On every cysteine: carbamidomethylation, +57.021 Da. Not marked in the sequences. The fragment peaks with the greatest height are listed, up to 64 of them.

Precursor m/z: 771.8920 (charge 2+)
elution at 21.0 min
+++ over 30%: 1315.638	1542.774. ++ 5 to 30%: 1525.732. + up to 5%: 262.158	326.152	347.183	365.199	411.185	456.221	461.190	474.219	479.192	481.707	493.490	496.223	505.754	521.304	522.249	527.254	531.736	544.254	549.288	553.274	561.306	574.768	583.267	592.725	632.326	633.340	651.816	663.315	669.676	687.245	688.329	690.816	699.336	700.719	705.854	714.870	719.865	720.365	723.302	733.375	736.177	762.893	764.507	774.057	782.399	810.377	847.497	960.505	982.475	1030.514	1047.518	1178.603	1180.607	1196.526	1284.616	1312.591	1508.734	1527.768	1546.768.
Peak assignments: 561.31 [y5], 632.33 [y6 +A], 733.38 [y7 +T], 960.51 [y9 +NI], 1178.60 [y11 +MS], 1315.64 [y12 +H], 714.87 [y13^2 +I], 365.20 [b3 +NIH], 583.27 [b5 +MS], 810.38 [b7 +NI], 456.22 [b8^2 +T], 982.48 [b9 +A], 1030.51 [y10-17], 705.85 [y13-18^2], 347.18 [b3-18], 782.40 [a7], 762.89 [prec-18^2], 1542.77 [prec]
Peptide call: NIHMSNITASNVNK, probability 0.99
Modifications: none
Theoretical neutral mass: 1541.7620 Da
Share of listed intensity explained: 67%
Cleavages seen: 7 of 13
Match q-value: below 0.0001
Organism: Flavobacterium johnsoniae

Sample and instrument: Biological source: Flavobacterium johnsoniae. Protein cleavage by trypsin. Which instrument? timsTOF Pro.